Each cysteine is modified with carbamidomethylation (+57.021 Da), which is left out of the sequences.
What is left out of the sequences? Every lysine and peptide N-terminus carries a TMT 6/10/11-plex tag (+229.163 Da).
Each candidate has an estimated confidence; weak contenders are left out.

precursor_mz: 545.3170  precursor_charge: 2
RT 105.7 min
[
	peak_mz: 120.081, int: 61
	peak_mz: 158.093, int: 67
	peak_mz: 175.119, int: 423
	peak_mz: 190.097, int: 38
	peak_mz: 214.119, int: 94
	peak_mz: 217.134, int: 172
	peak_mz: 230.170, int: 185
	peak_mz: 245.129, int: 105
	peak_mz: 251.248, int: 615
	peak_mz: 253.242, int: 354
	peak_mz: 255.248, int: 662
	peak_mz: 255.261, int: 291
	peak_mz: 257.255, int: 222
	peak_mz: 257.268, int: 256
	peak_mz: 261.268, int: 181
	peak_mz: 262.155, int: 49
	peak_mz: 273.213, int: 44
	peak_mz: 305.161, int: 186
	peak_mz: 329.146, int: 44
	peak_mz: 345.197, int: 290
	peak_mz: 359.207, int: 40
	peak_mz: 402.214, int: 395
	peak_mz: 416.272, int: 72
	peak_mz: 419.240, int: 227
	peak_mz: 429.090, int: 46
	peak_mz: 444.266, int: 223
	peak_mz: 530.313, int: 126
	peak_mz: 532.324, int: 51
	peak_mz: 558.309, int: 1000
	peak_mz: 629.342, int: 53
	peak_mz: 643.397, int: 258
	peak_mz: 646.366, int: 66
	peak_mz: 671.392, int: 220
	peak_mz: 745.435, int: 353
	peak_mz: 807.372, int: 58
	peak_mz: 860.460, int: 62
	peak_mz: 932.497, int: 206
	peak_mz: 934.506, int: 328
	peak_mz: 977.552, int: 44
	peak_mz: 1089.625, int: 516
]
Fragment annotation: 175.12 [y1]; 419.24 [y3]; 532.32 [y4]; 646.37 [y5]; 745.44 [y6]; 345.20 [b1]; 444.27 [b2]; 558.31 [b3]; 671.39 [b4]; 158.09 [y1-NH3]; 305.16 [y2-NH3]; 402.21 [y3-NH3]; 629.34 [y5-NH3]; 416.27 [a2]; 530.31 [a3]; 643.40 [a4]; 1089.63 [precursor]; 214.12 [VN internal]; 217.13 [PF-CO internal]; 245.13 [PF internal]; 120.08 [imm. F]; 230.17 [whole tag]
Best candidate: DVNIPFR (99%)
PTMs: only the fixed ones; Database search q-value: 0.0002; Observed mass: 1088.619 Da; Order taken from the database: P5-F6

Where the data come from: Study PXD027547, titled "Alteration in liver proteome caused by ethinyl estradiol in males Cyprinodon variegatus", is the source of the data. The sample under study is from Cyprinodon variegatus. Sample details: run type: fraction series; material: liver; sex: male; TMT mix: 5 ethinyl estradiol 100 ng/L pools and 5 solvent control (DMSO) pools; time: 7 days exposure. Digested with trypsin. Source instrument: LTQ Orbitrap Elite.